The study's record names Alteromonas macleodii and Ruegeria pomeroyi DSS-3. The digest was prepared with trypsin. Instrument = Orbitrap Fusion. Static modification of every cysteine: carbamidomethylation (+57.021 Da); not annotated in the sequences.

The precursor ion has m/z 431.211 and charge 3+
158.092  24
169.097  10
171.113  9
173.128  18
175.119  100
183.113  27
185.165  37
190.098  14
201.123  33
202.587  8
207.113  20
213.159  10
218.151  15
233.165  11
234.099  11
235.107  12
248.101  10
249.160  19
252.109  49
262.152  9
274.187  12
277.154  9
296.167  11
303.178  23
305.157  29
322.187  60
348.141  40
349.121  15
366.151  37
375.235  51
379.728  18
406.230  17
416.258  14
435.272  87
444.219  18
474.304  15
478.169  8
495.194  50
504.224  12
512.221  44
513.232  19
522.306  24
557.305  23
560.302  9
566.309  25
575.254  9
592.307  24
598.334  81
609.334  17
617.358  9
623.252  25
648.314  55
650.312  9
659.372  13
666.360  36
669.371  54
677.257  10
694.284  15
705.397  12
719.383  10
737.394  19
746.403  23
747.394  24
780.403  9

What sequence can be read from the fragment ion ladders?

With a charge of 3+, the precursor at m/z 431.211 amounts to 1290.611 Da as a neutral molecule.

y ladder as read from the C-terminus, with water plus a proton (19.018) as the base:
y1 175.119: +156.101 = R
y2 322.187: +147.068 = F
y3 435.272: +113.085 = L/I
y4 598.334: +163.062 = Y
y5 669.371: +71.037 = A
Remainder from the last y ion to MH+: 622.25 = a gap, left open

b ions in order from the N-terminus, measured from a proton (1.007):
b2 252.109: +251.102 = a gap that fits H + N (order open)
b3 366.151: +114.042 = N
b4 495.194: +129.043 = E
b5 623.252: +128.058 = Q
b6 694.284: +71.032 = A

What the steps support is <gap 251.102>NEQAYLFR; they leave the rest open. Each L may be isoleucine.

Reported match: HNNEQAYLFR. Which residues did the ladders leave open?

251.102: HN, 251.102 by calculation
Whole peptide: calculated 1290.611 Da, measured 1290.611.

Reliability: secure
Marked peaks:
mz,ion
175.12,y1
322.19,y2
435.27,y3
598.33,y4
669.37,y5
252.11,b2
366.15,b3
495.19,b4
248.10,b4^2
623.25,b5
694.28,b6
158.09,y1-17
305.16,y2-17
780.40,y6-17
234.10,b2-18
348.14,b3-18
349.12,b3-17
478.17,b4-17
677.26,b6-17
207.11,int(AY-28)
235.11,int(AY)
249.16,int(YL-28)
277.15,int(YL)
Probably co-isolated: KNGSGIAGSFTVR (3+, m/z 431.90): y2 274.19, y3 375.24, b5 444.22, y4 522.31, b6 557.31, y5 609.33, y6 666.36, y7 737.39